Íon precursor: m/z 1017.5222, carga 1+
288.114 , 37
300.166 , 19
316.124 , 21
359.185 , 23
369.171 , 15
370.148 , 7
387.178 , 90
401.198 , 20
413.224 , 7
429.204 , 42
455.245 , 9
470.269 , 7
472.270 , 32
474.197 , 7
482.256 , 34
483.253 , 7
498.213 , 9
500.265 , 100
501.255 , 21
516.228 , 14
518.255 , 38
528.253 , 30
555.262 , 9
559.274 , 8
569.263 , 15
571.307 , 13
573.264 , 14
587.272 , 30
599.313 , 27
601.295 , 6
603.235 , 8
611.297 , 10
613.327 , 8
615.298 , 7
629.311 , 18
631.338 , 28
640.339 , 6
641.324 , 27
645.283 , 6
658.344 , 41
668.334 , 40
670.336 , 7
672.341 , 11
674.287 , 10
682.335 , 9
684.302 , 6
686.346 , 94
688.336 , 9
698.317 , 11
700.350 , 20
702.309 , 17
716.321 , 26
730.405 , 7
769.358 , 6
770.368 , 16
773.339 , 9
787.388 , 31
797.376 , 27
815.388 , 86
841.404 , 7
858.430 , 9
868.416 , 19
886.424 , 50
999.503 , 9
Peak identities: 518.255 [y_4]; 631.338 [y_5 +L]; 730.405 [y_6 +V]; 288.114 [b_3 +SEA]; 387.178 [b_4 +V]; 500.265 [b_5 +L]; 686.346 [b_6 +W]; 815.388 [b_7 +E]; 886.424 [b_8 +A]; 613.327 [y_5-18]; 369.171 [b_4-18]; 482.256 [b_5-18]; 668.334 [b_6-18]; 797.376 [b_7-18]; 868.416 [b_8-18]; 359.185 [a_4]; 472.270 [a_5]; 658.344 [a_6]; 787.388 [a_7]; 858.430 [a_8]; 999.503 [parent-18]; 300.166 [internal LW]; 316.124 [internal WE]; 429.204 [internal LWE]; 470.269 [internal AVLW]; 483.253 [b_5-18 13C]
Proposed sequence: SEAVLWEAL (prob. 99%)
Molecular formula: C47H72N10O15
Calculated mass: 1016.5179 Da
Explained intensity: 65%
Backbone bonds with an ion: 6 of 8
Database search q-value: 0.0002
Observed mass: 1016.515 Da
Stretches of unproven order: S1-A3

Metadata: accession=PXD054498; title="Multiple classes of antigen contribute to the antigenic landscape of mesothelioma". Organism of origin: Homo sapiens. Sample conditions: material: pleural effusion cells; clinical group: epithelioid malignant pleural mesothelioma; extract: HLA class I peptides (W6/32 immunoprecipitation). Digestion: none; peptides measured without protease treatment. Instrument used: Bruker Daltonics timsTOF series.